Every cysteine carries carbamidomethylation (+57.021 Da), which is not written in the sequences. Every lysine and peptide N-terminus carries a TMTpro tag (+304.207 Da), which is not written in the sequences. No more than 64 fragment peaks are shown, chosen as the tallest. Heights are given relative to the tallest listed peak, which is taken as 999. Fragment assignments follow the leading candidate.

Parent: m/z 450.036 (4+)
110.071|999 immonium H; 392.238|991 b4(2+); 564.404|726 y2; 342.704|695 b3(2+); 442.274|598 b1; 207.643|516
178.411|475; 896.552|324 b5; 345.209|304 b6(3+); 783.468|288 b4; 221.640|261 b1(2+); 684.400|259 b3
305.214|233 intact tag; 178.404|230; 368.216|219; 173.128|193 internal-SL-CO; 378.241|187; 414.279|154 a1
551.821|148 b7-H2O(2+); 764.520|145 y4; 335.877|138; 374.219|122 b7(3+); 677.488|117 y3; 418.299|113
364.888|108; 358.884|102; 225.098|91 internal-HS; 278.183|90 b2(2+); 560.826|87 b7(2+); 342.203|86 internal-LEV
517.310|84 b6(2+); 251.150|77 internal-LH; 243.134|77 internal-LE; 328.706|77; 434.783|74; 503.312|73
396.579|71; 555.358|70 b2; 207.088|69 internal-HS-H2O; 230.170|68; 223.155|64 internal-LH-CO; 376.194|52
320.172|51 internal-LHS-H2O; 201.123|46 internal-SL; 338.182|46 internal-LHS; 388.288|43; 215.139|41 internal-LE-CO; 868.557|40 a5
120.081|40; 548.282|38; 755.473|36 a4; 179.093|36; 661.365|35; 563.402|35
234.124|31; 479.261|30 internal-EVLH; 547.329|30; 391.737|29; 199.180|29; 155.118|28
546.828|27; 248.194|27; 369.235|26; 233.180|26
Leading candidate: HLEVLHSLLK
P(correct): 99%
Monoisotopic mass: 1796.1169 Da; Bonds covered: 8 of 9; Measured neutral mass: 1796.115 Da

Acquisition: Taxonomy: Homo sapiens. Recorded for this sample: strain: HCT116; material: cell lysate; extract: soluble fraction after 48-58 °C heat gradient; multiplexed treatments: water control, O-acetyl-ADP-ribose, ADP-ribose, nicotinamide, NAD, AMP (1 mM each). The proteins had been digested by trypsin. Mass spectrometer Orbitrap Fusion Lumos, fragmentation HCD.